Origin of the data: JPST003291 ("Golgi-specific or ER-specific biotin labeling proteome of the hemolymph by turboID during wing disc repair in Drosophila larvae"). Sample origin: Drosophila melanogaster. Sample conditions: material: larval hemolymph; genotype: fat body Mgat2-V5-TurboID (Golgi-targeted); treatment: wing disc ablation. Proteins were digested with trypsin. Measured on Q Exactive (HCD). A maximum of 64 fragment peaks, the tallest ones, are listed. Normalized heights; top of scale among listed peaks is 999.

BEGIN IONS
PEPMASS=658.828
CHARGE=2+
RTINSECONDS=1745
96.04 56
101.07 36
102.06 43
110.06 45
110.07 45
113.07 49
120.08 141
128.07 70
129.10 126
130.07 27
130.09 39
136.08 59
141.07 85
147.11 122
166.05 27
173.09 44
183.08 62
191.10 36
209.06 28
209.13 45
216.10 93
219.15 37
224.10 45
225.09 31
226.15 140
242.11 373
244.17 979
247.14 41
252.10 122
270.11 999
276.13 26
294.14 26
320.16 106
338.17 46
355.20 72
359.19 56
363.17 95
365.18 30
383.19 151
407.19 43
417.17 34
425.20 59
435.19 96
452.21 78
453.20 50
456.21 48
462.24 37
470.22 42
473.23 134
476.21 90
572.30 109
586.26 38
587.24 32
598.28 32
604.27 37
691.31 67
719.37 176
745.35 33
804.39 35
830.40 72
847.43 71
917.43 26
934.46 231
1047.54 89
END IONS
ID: [Delta:H(2)C(2)]-ENLSQFVNDPK
Confidence: 90%
Theoretical neutral mass: 1315.6408 Da
Explained intensity: 78%
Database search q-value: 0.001
Protein: Larval serum protein 1 gamma chain (Lsp1gamma, P11997)
Neutral mass: 1315.641 Da
Peak labels:
- y1, 147.11
- y2, 244.17
- y3, 359.19
- y4, 473.23
- y5, 572.30
- y6, 719.37
- y7, 847.43
- y8, 934.46
- y9, 1047.54
- b2, 270.11
- b3, 383.19
- b4, 470.22
- b5, 598.28
- b6, 745.35
- y1-H2O, 129.10
- y1-NH3, 130.09
- y2-H2O, 226.15
- y4-NH3, 456.21
- y7-NH3, 830.40
- y8-NH3, 917.43
- b2-H2O, 252.10
- b3-H2O, 365.18
- b4-H2O, 452.21
- b4-NH3, 453.20
- a1, 128.07
- a2, 242.11
- a3, 355.20
- int SQ, 216.10
- int FV-CO, 219.15
- int FV, 247.14
- int QF, 276.13
- int SQF, 363.17
- int SQFV, 462.24
- imm(Q), 101.07
- imm(E), 102.06
- imm(F), 120.08